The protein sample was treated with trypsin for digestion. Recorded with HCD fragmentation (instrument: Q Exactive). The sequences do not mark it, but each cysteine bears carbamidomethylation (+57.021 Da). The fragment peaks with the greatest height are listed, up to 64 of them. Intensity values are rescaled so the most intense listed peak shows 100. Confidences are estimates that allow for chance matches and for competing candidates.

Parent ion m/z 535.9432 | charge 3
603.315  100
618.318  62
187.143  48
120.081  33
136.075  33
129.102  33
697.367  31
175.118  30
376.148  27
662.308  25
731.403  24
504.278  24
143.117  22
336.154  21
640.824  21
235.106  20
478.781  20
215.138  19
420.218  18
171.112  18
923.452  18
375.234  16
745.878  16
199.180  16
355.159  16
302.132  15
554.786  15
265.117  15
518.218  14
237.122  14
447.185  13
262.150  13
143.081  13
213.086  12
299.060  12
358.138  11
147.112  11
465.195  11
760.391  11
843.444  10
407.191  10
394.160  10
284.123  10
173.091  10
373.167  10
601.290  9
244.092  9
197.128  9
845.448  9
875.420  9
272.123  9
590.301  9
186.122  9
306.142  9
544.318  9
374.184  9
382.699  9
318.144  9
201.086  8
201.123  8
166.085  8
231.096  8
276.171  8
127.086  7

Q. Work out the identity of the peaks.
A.
  175.12 y1 +R
  262.15 y2 +S
  375.23 y3 +L
  618.32 y5 +NE
  731.40 y6 +L
  276.17 b2 +FK
  504.28 b4 +EV
  374.18 b6^2+ +DQ
  875.42 b7 +Q
  601.29 b5-H2O
  120.08 imm F

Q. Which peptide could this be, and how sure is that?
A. {"FKEVDQQLNELSR": "almost certain, 99%"}

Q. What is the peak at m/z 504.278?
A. Ion: b4. m/z: 504.278. Corresponds to the first 4 residues (FKEV), charge 1+.

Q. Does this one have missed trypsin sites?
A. 1 missed, following K2.

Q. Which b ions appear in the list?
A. b2, b4, b6 and b7.

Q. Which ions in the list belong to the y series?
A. y1, y2, y3, y5 and y6.